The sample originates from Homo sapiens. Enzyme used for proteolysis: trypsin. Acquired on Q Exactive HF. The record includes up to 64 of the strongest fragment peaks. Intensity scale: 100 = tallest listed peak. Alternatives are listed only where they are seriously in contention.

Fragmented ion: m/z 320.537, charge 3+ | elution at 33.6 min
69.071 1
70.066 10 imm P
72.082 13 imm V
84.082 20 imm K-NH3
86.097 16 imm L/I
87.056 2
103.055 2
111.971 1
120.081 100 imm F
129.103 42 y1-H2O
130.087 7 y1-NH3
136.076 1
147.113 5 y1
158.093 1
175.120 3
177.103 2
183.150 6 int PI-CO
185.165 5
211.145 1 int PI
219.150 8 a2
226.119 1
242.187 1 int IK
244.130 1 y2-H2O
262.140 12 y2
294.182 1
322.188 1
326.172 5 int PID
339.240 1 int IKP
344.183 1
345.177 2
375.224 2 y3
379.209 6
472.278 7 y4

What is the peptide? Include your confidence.
FVIKPIDK - very high